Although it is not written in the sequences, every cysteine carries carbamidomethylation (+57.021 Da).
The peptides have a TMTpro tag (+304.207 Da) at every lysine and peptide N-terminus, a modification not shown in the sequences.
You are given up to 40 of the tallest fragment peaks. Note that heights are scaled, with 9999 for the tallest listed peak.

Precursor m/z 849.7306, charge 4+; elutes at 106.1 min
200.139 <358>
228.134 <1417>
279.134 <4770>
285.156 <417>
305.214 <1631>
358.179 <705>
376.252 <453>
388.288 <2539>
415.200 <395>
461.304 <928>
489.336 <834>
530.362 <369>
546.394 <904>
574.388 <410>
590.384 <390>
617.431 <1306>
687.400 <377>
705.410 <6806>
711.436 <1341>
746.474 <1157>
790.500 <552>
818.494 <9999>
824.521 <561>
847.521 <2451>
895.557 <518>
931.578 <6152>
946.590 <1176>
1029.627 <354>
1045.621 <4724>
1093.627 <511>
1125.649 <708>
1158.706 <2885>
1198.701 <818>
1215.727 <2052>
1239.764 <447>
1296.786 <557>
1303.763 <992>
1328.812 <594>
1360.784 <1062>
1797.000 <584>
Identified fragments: 279.13 -> y2 +PY, 711.44 -> y3 +K, 824.52 -> y4 +L, 895.56 -> y5 +A, 1125.65 -> y7 +TE, 376.25 -> b1 +A, 489.34 -> b2 +I, 590.38 -> b3 +T, 705.41 -> b4 +D, 818.49 -> b5 +I, 931.58 -> b6 +I, 1045.62 -> b7 +N, 1158.71 -> b8 +I, 1215.73 -> b9 +G, 1328.81 -> b10 +I, 687.40 -> b4-H2O, 1198.70 -> b9-NH3, 1797.00 -> b16-H2O, 790.50 -> a5, 200.14 -> IN-CO internal, 228.13 -> IN internal, 285.16 -> NIG internal, 358.18 -> PLM(ox) internal, 415.20 -> GPLM(ox) internal, 530.36 -> KP internal, 546.39 -> LK internal, 617.43 -> ALK internal, 746.47 -> EALK internal, 305.21 -> cleaved tag
Suggested sequence: AITDIINIGIGGSDLGPLM(ox)VTEALKPY
Chance of being right: 0.95
Other candidates: none
Molecular formula: C141[13C]14H257N31[15N]4O46S; Precursor error: +0.4 ppm; Explained intensity: 82%; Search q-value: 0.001; Protein: Glucose-6-phosphate isomerase (Gpi, Q6P6V0); Specificity: one end was not made by the enzyme

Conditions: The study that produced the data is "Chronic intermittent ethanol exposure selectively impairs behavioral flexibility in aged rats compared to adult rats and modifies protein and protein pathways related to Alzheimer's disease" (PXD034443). Species sampled: Rattus norvegicus. Sample details: material: hippocampus; time: young adult (8 weeks old at start); tmt mix: ethanol gavage and water gavage rats; fraction: 13. Digest: trypsin. Acquisition instrument: Q Exactive HF.